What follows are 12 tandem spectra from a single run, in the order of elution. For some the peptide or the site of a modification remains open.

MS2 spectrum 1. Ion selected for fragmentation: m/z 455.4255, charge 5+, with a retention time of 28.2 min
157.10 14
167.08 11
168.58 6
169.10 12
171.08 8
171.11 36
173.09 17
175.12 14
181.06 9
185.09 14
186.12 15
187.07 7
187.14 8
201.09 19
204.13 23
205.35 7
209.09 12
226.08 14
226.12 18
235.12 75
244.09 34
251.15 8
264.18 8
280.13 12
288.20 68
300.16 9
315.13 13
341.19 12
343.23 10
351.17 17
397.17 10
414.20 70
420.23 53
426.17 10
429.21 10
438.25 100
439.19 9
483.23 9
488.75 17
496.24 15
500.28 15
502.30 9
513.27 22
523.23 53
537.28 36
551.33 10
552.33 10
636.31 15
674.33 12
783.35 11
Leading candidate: VAENVADKNEEPSSNHIPHGK at M+1
How sure: 0.90
Calculated mass: 2271.0880 Da | Bond coverage: 10 of 20 | Neutral mass: 2272.091 Da (M+1 peak) | Order taken from the database: V1-A2, A6-E11, S13-H16, G20-K21
Assignments:
171.11,b2
186.12,y2-H2O
204.13,y2
300.16,b3
315.13,AEN internal
341.19,y3
397.17,b4-NH3
414.20,b4
420.23,y4-H2O
426.17,SSNH internal
429.21,ADKN internal
438.25,y4
488.75,y9²⁺
496.24,b5-NH3
513.27,b5
523.23,PSSNH internal
537.28,y10²⁺
551.33,y5
636.31,PSSNHI internal

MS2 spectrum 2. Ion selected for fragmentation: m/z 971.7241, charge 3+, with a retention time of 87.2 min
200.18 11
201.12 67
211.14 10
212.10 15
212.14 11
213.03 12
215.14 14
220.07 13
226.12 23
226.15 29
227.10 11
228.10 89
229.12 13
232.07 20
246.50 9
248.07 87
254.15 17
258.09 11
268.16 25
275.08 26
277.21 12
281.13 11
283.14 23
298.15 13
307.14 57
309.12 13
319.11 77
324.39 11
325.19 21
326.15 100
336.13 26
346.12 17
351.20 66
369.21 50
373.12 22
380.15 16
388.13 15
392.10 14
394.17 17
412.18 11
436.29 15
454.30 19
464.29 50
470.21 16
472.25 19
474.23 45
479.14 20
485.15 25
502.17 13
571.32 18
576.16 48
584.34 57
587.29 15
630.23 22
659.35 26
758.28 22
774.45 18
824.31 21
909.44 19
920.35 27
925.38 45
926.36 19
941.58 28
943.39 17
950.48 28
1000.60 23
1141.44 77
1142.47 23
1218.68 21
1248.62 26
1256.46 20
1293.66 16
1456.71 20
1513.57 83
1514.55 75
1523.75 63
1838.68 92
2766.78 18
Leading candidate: SC[Carbamidomethyl]AC[Carbamidomethyl]NPLGTIPGGNPC[Carbamidomethyl]DSETGHC[Carbamidomethyl]YC[Carbamidomethyl]K at M+1
How sure: 0.90
Calculated mass: 2911.1452 Da | Bond coverage: 12 of 25 | Neutral mass: 2912.150 Da (M+1 peak) | Order taken from the database: S1-C2, N5-I10, P11-N14, P15-C16, S18-E19, G21-H22, C25-K26
Assignments:
212.10,PGG internal
220.07,a2
248.07,b2
268.16,PLG internal
307.14,y2
319.11,b3
325.19,NPL internal
326.15,PGGN internal
346.12,AC[Carbamidomethyl]N internal
369.21,PLGT internal
373.12,PC[Carbamidomethyl]D internal
392.10,C[Carbamidomethyl]AC[Carbamidomethyl] internal
470.21,y3
479.14,b4
576.16,b5-NH3
630.23,y4
824.31,y6
925.38,y7
943.39,b9-H2O
1141.44,y9
1256.46,y10
1513.57,y12
1838.68,y16

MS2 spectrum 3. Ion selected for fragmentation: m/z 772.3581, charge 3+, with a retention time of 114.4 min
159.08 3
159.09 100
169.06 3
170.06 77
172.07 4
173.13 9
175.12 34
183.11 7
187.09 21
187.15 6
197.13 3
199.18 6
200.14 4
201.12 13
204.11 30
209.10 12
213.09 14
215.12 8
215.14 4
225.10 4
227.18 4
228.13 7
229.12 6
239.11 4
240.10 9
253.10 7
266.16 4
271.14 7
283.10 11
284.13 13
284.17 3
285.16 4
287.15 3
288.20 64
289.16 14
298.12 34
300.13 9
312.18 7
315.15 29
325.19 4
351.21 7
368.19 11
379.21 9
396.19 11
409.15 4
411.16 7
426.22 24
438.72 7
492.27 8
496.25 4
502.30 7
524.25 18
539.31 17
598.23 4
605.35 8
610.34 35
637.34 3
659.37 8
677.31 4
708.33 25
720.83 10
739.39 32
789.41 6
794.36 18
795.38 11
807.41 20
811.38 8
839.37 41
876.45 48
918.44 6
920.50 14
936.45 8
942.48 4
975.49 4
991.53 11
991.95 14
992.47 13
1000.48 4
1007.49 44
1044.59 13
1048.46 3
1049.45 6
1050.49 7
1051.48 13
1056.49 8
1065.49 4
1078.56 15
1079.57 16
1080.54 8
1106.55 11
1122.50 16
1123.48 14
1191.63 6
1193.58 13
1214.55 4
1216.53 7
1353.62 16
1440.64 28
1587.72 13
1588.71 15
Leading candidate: WQQGNIFSC[Carbamidomethyl]SVMHEALHNR at M+1
How sure: 0.85
Calculated mass: 2313.0531 Da | Bond coverage: 15 of 18 | Neutral mass: 2314.052 Da (M+1 peak) | Order taken from the database: W1-Q2, G4-I6
Assignments:
159.09,immonium W
172.07,GN internal
175.12,y1
200.14,NI-CO internal
228.13,NI internal
285.16,GNI internal
287.15,a2
289.16,y2
298.12,b2-NH3
300.13,QGN internal
315.15,b2
426.22,y3
438.72,y7²⁺
539.31,y4
610.34,y5
677.31,y11²⁺
720.83,y12²⁺
739.39,y6
794.36,y13²⁺
876.45,y7
936.45,y16²⁺
991.95,y17-NH3²⁺
1000.48,y17²⁺
1007.49,y8
1106.55,y9
1193.58,y10
1353.62,y11
1440.64,y12
1587.72,y13
1588.71,y13 iso1

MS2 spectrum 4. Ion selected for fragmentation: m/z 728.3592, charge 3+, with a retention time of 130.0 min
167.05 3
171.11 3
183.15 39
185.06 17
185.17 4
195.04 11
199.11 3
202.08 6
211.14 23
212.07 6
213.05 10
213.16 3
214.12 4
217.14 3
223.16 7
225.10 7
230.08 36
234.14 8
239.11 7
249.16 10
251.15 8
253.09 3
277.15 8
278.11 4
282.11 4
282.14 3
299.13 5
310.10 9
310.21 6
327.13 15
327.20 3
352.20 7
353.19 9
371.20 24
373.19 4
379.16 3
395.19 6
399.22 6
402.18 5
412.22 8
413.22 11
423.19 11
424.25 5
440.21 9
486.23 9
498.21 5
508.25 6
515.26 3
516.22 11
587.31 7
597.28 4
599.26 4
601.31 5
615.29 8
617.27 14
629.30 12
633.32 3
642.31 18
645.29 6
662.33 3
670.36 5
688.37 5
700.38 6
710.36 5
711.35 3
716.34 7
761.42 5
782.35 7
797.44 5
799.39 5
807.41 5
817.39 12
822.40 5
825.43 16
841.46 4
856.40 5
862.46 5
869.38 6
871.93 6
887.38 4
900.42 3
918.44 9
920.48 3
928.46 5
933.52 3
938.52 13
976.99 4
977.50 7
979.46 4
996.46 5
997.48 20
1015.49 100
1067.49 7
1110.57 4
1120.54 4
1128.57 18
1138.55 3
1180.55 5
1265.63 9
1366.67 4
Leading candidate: DNPLVNYTHLPTTVMDHSK at M+1
How sure: 0.90
Calculated mass: 2181.0525 Da | Bond coverage: 15 of 18 | Neutral mass: 2182.056 Da (M+1 peak) | Order taken from the database: D1-N2, N6-Y7, S18-K19
Assignments:
171.11,PT-CO internal
183.15,PL-CO internal
185.17,LV-CO internal
199.11,PT internal
202.08,a2
211.14,PL internal
212.07,b2-H2O
213.05,b2-NH3
213.16,LV internal
214.12,VN internal
223.16,HL-CO internal
225.10,HS internal
230.08,b2
234.14,y2
239.11,TH internal
251.15,HL internal
253.09,DH internal
278.11,NY internal
299.13,a3
310.10,b3-NH3
310.21,PLV internal
327.13,b3
327.20,LVN internal
352.20,THL internal
353.19,y3-H2O
371.20,y3
379.16,NYT internal
399.22,PTTV internal
402.18,YTH internal
412.22,a4
423.19,b4-NH3
424.25,NPLV internal
440.21,b4
486.23,y4
508.25,y9²⁺
515.26,YTHL internal
516.22,NYTH internal
599.26,y5-H2O
617.27,y5
633.32,y11²⁺
645.29,PTTVMD internal
688.37,PLVNYT internal
716.34,y6
817.39,y7
822.40,y14²⁺
871.93,y15²⁺
900.42,b8-NH3
918.44,y8
976.99,y17²⁺
977.50,y17²⁺ iso1
997.48,y9-H2O
1015.49,y9
1110.57,y10-H2O
1128.57,y10
1265.63,y11
1366.67,y12

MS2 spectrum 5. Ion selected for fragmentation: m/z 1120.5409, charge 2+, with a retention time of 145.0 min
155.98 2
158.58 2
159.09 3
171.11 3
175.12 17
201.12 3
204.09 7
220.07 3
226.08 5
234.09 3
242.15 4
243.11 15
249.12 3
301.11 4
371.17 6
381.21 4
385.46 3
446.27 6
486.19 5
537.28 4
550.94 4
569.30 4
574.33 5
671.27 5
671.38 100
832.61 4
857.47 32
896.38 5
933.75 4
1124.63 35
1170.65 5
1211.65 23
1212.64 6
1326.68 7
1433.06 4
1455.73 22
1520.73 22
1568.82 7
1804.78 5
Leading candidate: NQQDGQLEDSPGLWPGAGTIR at M+1
How sure: 0.90
Calculated mass: 2238.0665 Da | Bond coverage: 13 of 20 | Neutral mass: 2239.067 Da (M+1 peak) | Order taken from the database: N1-Q2, G5-Q6, P11-L13, G16-A17, G18-I20
Assignments:
159.09,immonium W
171.11,GL internal
175.12,y1
226.08,b2-NH3
242.15,QL internal
243.11,b2
301.11,QDG internal
371.17,b3
446.27,y4
486.19,b4
574.33,y6
671.27,b6
671.38,y7
857.47,y8
896.38,b8-NH3
1124.63,y11
1211.65,y12
1326.68,y13
1455.73,y14
1568.82,y15

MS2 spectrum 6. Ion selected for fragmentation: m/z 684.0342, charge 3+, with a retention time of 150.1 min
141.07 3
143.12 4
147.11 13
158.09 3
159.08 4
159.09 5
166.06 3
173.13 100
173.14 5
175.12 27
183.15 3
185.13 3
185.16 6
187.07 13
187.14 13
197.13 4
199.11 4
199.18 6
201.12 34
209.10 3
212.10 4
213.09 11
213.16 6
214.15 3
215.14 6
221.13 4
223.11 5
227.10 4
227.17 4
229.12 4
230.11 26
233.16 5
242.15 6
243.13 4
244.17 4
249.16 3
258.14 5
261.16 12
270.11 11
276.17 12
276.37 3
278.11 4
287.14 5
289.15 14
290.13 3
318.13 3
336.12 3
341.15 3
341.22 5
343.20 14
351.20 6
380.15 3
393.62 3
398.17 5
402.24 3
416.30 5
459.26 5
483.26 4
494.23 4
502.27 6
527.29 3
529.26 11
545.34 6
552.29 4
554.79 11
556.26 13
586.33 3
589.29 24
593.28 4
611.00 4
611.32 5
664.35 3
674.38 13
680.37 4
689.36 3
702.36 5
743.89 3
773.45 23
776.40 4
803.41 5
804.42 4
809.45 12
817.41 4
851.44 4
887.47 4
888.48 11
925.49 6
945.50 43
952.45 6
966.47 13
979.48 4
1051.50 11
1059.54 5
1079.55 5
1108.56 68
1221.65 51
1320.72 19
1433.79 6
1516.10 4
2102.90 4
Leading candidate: SLGETQLVLYGDVEELKR at M+1
How sure: 0.85
Calculated mass: 2048.0790 Da | Bond coverage: 13 of 17 | Neutral mass: 2049.081 Da (M+1 peak) | Order taken from the database: S1-L2, E4-Q6, L16-K17
Assignments:
158.09,y1-NH3
159.08,GE-CO internal
173.13,a2
175.12,y1
185.16,LV-CO internal
187.07,GE internal
201.12,b2
212.10,TQ-H2O internal
213.16,LV internal
214.15,QL-CO internal
215.14,EL-CO internal
229.12,VE internal
230.11,TQ internal
242.15,QL internal
243.13,EL internal
258.14,b3
336.12,YGD internal
341.22,QLV internal
343.20,TQL internal
416.30,y3
545.34,y4
554.79,y9²⁺
674.38,y5
773.45,y6
887.47,y15-H2O²⁺
888.48,y7
945.50,y8
1108.56,y9
1221.65,y10
1320.72,y11
1433.79,y12

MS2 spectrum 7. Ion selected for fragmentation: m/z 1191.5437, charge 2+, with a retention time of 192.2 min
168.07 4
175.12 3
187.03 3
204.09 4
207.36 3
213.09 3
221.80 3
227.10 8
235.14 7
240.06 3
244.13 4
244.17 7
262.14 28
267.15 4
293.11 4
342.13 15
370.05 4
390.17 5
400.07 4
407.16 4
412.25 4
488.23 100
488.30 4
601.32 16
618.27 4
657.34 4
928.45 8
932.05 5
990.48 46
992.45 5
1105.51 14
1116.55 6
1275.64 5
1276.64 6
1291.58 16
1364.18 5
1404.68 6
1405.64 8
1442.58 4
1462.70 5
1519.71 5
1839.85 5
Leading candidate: VYENDDQLLWDPEYLPEDK at M+1
How sure: 0.80
Other contenders: VYEN[Deamidated]DDQLLWDPEYLPEDK (confidence 0.05)
Neutral mass: 2381.073 Da (M+1 peak)
Assignments (best match):
213.09,DP internal
227.10,PE internal
235.14,a2
244.13,y2-H2O
262.14,y2
293.11,YE internal
342.13,DPE internal
390.17,PEY internal
488.23,y4
601.32,y5
990.48,y8
1105.51,y9
1291.58,y10
1404.68,y11

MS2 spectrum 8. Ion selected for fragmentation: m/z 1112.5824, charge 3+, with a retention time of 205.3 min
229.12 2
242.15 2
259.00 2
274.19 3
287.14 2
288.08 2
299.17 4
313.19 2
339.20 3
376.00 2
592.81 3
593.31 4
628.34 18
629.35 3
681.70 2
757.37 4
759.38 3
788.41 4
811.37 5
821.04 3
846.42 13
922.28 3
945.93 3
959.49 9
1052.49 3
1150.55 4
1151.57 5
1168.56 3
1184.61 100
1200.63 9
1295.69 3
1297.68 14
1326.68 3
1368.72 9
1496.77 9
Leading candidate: C[Carbamidomethyl]TATNAAGTTQSHVLLLVQALPQISMPQEVR at M+1
How sure: 0.90
Calculated mass: 3333.7173 Da | Bond coverage: 10 of 30 | Neutral mass: 3334.725 Da (M+1 peak) | Order taken from the database: C1-L15, L16-V18, P22-Q23, P27-E29, V30-R31
Assignments:
229.12,EV internal
242.15,QI internal
274.19,y2
287.14,ATN internal
299.17,VQA internal
313.19,QAL internal
339.20,LPQ internal
592.81,y10²⁺
593.31,y10²⁺ iso1
628.34,y5
757.37,b15²⁺
759.38,y6
846.42,y7
959.49,y8
1184.61,y10
1297.68,y11
1368.72,y12
1496.77,y13

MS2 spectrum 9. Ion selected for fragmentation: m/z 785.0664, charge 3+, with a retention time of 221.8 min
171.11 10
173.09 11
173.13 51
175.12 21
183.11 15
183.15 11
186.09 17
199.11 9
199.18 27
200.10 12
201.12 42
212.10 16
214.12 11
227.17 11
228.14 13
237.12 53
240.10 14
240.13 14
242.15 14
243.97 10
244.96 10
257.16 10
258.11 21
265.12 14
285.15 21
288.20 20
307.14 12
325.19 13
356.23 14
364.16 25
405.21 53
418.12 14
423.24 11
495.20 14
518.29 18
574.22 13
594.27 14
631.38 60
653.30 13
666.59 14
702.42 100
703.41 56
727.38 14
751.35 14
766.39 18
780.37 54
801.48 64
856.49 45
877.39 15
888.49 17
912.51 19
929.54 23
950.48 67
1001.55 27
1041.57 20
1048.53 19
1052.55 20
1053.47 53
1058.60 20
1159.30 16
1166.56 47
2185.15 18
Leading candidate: NAVLEHMEELQEQVALLTER at M+1
How sure: 0.90
Calculated mass: 2351.1791 Da | Bond coverage: 12 of 19 | Neutral mass: 2352.177 Da (M+1 peak) | Order taken from the database: N1-A2, L4-E9, T18-E19
Assignments:
175.12,y1
186.09,b2
257.16,a3
285.15,b3
405.21,y3
518.29,y4
631.38,y5
702.42,y6
801.48,y7
912.51,y8-NH3
929.54,y8
1041.57,y9-NH3
1053.47,b9
1058.60,y9
1166.56,b10

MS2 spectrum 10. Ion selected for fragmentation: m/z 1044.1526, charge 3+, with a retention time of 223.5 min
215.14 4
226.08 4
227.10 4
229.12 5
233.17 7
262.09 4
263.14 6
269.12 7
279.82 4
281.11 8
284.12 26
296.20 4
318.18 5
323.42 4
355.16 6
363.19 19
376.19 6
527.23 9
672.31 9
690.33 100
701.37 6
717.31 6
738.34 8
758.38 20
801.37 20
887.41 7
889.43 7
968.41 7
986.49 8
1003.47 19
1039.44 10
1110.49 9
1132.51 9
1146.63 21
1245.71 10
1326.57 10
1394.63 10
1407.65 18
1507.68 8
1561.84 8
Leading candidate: VLTC[Carbamidomethyl]TDLEQGPNFFLDFENAQPTESEK at M+1
How sure: 0.90
Calculated mass: 3128.4285 Da | Bond coverage: 7 of 26 | Neutral mass: 3129.436 Da (M+1 peak) | Order taken from the database: V1-F14, D16-F17, A20-Q21, P22-E24, S25-K27
Assignments:
215.14,LT internal
229.12,DL internal
262.09,TC[Carbamidomethyl] internal
269.12,GPN internal
296.20,b3-H2O
363.19,y3
376.19,FLD internal
672.31,b6-H2O
690.33,y6
801.37,y7-NH3
889.43,y8
1003.47,y9
1132.51,y10
1394.63,y12
1507.68,y13

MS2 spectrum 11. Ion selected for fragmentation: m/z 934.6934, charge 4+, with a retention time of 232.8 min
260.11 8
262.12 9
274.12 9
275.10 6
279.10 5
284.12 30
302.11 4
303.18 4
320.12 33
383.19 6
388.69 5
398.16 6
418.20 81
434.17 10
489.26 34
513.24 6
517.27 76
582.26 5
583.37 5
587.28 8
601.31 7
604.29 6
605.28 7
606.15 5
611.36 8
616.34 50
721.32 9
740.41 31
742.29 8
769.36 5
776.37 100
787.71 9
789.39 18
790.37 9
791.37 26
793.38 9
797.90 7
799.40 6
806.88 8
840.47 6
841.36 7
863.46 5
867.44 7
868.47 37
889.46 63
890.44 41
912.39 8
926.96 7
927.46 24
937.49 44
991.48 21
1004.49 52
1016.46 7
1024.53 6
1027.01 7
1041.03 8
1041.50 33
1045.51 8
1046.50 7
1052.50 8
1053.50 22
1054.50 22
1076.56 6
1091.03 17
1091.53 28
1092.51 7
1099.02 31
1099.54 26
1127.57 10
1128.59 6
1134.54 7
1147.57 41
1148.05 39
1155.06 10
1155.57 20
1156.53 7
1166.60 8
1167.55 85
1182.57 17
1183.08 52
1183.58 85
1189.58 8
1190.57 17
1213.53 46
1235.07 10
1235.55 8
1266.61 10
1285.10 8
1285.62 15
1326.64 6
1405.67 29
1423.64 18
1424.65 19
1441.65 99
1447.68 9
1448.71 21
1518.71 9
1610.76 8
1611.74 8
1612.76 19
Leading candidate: LDGPFAVC[Carbamidomethyl]HDTLDPRPFLEQC[Carbamidomethyl]VYDLC[Carbamidomethyl]VVGGER at M+1
How sure: 0.90
Calculated mass: 3733.7327 Da | Bond coverage: 16 of 31 | Neutral mass: 3734.744 Da (M+1 peak) | Order taken from the database: L1-P4, F5-A6, V7-T11, R15-E19, G29-R32
Assignments:
260.11,VC[Carbamidomethyl] internal
279.10,YD internal
383.19,b4
388.69,y7²⁺
418.20,y4
517.27,y5
601.31,b6
611.36,PRPFL internal
616.34,y6
721.32,b13²⁺
740.41,PRPFLE internal
769.36,y13-NH3²⁺
776.37,y7
889.46,y8
1004.49,y9
1045.51,y26³⁺
1091.03,b19²⁺
1091.53,b19²⁺ iso1
1099.02,y18²⁺
1147.57,y19²⁺
1155.06,b20²⁺
1155.57,b20²⁺ iso1
1167.55,y10
1213.53,b11
1235.07,b21²⁺
1266.61,y11
1326.64,b12
1423.64,b24²⁺
1441.65,b13

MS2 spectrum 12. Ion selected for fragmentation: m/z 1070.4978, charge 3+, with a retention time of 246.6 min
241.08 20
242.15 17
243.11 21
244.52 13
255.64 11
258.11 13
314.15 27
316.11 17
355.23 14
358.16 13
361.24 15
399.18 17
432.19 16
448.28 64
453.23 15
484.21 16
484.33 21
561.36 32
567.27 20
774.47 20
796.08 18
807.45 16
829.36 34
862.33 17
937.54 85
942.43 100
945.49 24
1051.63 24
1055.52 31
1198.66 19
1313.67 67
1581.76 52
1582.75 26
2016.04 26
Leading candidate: FNHSVEDLLQEGEEADDDDIYNVLSTLK at M+1
How sure: 0.85
Calculated mass: 3207.4732 Da | Bond coverage: 9 of 27 | Neutral mass: 3208.472 Da (M+1 peak) | Order taken from the database: F1-H3, S4-L8, Q10-E14, A15-I20, N22-V23, T26-K28
Assignments:
242.15,LQ internal
316.11,EGE internal
358.16,EDL internal
361.24,y3
399.18,b3
448.28,y4
561.36,y5
567.27,b5-H2O
774.47,y7
937.54,y8
942.43,b8
1055.52,b9
1581.76,y14

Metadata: In terms of species, the sample is from Homo sapiens. Digestion of the proteins employed trypsin. The fragmentation method was HCD.